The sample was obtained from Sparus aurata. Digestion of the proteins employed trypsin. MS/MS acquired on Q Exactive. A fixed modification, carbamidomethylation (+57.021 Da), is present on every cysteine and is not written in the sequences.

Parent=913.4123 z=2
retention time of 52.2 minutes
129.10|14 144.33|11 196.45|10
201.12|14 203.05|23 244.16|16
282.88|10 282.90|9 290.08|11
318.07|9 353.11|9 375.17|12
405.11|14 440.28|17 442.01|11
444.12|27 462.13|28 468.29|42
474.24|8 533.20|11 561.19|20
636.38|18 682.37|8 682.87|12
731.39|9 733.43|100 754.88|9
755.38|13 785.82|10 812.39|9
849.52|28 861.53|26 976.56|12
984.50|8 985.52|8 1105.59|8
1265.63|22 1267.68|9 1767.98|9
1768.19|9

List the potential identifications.
[Acetyl]-CDSGVCEDKPPAPPVR
Probability: 0.99
Runners-up: none

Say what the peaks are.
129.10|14 [?] 144.33|11 [?] 196.45|10 [?]
201.12|14 [?] 203.05|23 [b_1] 244.16|16 [?]
282.88|10 [?] 282.90|9 [?] 290.08|11 [a_2]
318.07|9 [b_2] 353.11|9 [?] 375.17|12 [?]
405.11|14 [b_3] 440.28|17 [?] 442.01|11 [?]
444.12|27 [b_4-H2O] 462.13|28 [b_4] 468.29|42 [y_4]
474.24|8 [?] 533.20|11 [a_5] 561.19|20 [b_5]
636.38|18 [y_6] 682.37|8 [?] 682.87|12 [?]
731.39|9 [?] 733.43|100 [y_7] 754.88|9 [y_14 2+]
755.38|13 [y_14 2+ 13C] 785.82|10 [?] 812.39|9 [y_15 2+]
849.52|28 [?] 861.53|26 [y_8] 976.56|12 [y_9]
984.50|8 [?] 985.52|8 [?] 1105.59|8 [y_10]
1265.63|22 [y_11] 1267.68|9 [?] 1767.98|9 [?]
1768.19|9 [?]